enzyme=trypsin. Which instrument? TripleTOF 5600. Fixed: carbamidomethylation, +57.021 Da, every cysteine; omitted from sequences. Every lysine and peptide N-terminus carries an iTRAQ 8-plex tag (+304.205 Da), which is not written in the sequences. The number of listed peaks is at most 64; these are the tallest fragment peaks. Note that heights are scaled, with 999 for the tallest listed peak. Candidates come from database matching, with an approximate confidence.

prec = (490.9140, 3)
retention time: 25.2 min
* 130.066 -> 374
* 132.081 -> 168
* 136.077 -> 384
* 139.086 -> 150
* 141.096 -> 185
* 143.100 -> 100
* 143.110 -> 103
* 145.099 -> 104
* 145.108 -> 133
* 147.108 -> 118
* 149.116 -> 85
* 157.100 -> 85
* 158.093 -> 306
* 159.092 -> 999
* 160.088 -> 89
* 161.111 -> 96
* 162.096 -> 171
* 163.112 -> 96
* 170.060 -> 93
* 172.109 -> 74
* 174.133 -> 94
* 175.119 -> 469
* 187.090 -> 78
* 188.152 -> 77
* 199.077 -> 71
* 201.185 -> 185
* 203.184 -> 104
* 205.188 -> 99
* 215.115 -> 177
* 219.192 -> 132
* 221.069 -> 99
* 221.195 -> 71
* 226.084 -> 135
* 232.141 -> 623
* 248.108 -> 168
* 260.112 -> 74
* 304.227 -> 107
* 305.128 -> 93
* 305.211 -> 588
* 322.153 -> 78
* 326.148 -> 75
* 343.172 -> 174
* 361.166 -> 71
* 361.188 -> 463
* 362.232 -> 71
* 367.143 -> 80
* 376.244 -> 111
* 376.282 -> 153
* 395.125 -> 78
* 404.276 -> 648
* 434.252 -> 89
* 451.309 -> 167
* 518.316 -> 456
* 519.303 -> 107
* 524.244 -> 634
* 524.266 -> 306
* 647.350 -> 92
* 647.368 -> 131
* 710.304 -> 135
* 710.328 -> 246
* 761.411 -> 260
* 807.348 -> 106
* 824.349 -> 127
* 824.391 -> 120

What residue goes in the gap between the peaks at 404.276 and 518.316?
Between the peaks lies a gap of 114.040, matching asparagine (N), for which the residue mass is 114.043.

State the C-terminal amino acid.
R, that is, arginine.

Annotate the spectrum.
y1 +R = 175.119, y2 +G = 232.141, y3 +E = 361.188, y4 +Y = 524.244, y5 +W = 710.328, b1 +V = 404.276, b2 +N = 518.316, b3 +E = 647.368, b4 +N = 761.411, y1-NH3 = 158.093, y2-NH3 = 215.115, y3-H2O = 343.172, y6-NH3 = 807.348, a1 = 376.282, Y immonium = 136.077, W immonium = 159.092, cleaved tag = 305.211

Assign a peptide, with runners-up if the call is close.
VNENWYEGR
Confidence: 90%